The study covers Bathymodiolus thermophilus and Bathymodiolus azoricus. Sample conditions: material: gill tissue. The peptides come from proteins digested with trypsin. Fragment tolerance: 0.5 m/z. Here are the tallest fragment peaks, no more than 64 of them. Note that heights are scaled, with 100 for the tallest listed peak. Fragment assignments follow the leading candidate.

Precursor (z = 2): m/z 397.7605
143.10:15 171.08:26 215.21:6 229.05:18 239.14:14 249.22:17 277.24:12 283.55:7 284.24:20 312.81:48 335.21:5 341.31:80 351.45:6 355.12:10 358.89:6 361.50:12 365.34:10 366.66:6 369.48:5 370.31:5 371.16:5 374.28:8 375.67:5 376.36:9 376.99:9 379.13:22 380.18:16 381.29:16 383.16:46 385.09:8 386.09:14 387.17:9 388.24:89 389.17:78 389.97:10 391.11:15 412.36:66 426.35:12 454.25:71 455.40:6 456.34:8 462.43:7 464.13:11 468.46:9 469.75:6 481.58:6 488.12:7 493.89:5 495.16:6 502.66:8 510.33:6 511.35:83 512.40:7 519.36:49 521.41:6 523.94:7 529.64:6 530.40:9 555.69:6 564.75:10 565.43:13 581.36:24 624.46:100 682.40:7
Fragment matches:
341.31 y3
412.36 y4
511.35 y5
624.46 y6
312.81 y6²⁺
171.08 b2
284.24 b3
383.16 b4
454.25 b5
365.34 b4-H2O
143.10 a2
455.40 b5 13C
512.40 y5 13C
Proposed sequence: GLLVAPPK
Conf.: 95%
Close rivals: none
Modifications: none
Molecular formula: C38H67N9O9
Error: +0.3 ppm
Intensity explained: 46%
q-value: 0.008
Measured neutral mass: 793.506 Da
Order taken from the database: G1-L2, P6-K8